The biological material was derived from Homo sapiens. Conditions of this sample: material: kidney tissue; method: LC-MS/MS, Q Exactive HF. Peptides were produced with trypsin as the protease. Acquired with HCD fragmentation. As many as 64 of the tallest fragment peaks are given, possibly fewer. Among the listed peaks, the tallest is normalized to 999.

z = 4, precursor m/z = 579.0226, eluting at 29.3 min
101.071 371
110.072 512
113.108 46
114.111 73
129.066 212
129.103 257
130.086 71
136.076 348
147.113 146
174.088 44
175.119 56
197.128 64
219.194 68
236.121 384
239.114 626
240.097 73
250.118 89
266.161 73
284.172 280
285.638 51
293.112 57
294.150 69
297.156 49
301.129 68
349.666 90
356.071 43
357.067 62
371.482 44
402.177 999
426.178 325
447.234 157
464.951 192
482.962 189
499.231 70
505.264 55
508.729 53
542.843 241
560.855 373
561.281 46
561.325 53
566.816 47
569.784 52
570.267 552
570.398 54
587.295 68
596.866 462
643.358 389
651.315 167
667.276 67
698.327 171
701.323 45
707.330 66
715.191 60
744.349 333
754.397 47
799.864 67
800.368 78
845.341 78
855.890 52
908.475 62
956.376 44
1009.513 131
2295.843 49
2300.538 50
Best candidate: THYPAQQGEYQ(deam)THQPVYHK, probability 99%
Elemental formula: C104H145N29O32
Intensity explained: 63%
Bond coverage: 14 of 18
Ions assigned: y(1) at 147.113, y(2) at 284.172, y(3) at 447.234, y(5) at 643.358, y(7) at 908.475, y(8) at 1009.513, y(8)++ at 505.264, y(9)++ at 569.784, y(10)++ at 651.315, y(12)++ at 744.349, b(2) at 239.114, b(3) at 402.177, b(4) at 499.231, b(4)++ at 250.118, b(5) at 570.267, b(5)++ at 285.638, b(6) at 698.327, b(6)++ at 349.666, y(1)-H2O at 129.103, y(1)-NH3 at 130.086, y(2)-H2O at 266.161, y(11)-NH3++ at 707.330, y(13)-NH3++ at 799.864, internal PV at 197.128, internal EY at 293.112, internal PAQ at 297.156, internal HY at 301.129, imm. Q at 101.071, imm. H at 110.072, imm. Y at 136.076, y(13)-NH3++ iso1 at 800.368